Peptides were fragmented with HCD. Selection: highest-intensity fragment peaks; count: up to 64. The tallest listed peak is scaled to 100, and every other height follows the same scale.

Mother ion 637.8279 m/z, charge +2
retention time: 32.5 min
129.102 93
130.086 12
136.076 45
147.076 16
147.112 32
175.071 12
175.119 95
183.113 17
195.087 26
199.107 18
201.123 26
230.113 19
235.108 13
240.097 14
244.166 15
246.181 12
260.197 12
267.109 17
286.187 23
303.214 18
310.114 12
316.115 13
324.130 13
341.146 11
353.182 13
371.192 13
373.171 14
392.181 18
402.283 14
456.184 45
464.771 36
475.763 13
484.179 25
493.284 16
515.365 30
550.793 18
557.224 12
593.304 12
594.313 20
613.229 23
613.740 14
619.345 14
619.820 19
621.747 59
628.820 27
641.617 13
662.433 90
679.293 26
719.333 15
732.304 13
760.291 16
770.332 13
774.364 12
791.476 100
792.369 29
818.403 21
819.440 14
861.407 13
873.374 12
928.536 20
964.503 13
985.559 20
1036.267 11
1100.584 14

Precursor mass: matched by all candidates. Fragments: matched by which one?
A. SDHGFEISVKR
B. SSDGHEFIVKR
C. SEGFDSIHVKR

B fits best. b and y ions matched in the spectrum: 5 for A, 17 for B and 5 for C.

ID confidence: 0.99
Fragment assignments:
147.076 → a2
175.071 → b2
175.119 → y1
195.087 → GH internal
267.109 → HE internal
286.187 → y2-NH3
303.214 → y2
310.114 → DGH internal
324.130 → GHE internal
402.283 → y3
456.184 → a5
464.771 → y7^2
484.179 → b5
493.284 → y8^2
515.365 → y4
550.793 → y9^2
594.313 → y10^2
628.820 → prec-H2O^2
662.433 → y5
760.291 → b7
791.476 → y6
873.374 → b8
928.536 → y7
985.559 → y8
1100.584 → y9